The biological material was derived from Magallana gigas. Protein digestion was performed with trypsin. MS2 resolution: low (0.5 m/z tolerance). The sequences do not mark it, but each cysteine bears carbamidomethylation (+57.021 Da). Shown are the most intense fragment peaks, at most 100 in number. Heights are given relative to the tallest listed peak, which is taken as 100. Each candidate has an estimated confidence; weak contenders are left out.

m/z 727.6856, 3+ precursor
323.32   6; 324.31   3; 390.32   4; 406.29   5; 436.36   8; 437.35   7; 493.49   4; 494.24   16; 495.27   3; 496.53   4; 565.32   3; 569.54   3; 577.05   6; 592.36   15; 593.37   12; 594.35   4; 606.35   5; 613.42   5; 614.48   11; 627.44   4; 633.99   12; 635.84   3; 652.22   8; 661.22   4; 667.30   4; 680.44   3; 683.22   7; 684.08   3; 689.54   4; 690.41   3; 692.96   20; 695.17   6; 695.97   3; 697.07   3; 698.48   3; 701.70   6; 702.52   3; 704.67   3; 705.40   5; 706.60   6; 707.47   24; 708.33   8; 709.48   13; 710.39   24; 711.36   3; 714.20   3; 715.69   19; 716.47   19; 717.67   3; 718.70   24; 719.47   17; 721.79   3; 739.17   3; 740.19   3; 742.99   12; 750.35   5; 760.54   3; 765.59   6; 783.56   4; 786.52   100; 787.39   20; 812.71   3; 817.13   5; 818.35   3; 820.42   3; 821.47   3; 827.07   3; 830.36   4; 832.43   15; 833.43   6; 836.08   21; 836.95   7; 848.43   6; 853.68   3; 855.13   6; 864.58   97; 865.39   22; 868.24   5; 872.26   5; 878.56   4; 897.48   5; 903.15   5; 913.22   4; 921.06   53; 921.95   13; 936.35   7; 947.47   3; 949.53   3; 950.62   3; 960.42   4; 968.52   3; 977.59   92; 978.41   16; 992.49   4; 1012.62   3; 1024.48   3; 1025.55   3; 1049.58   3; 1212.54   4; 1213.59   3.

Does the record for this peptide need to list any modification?
No.

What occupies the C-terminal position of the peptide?
R = arginine.

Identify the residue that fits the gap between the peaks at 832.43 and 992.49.
Gap of 160.06 observed, consistent with residue mass 160.03 for cysteine (C) with carbamidomethylation.

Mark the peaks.
390.32 (y3), 494.24 (b5-NH3), 495.27 (b5-NH3 M+1), 592.36 (b6-H2O), 606.35 (y5), 614.48 (y16 3+), 633.99 (y10 2+), 707.47 (y11 2+), 742.99 (y12 2+), 786.52 (y13 2+), 832.43 (y7), 833.43 (y7 M+1), 836.08 (y14 2+), 864.58 (y15 2+), 921.06 (y16 2+), 977.59 (y17 2+), 992.49 (y8)

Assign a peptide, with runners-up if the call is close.
QVILGVSAFNCCPETDSKR 0.99

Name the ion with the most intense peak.
m/z 786.52 is y13 2+: the last 13 residues (SAFNCCPETDSKR), charge 2+.

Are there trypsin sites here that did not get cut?
No cut occurred after K18, so the count is 1.

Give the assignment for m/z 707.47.
The m/z 707.47 peak is y11 2+, meaning the last 11 residues (FNCCPETDSKR), charge 2+.

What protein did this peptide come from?
Carnitine O-acetyltransferase (A0A8W8L6K9), residues 586 to 604 (not unique: other genes encoding it, 3).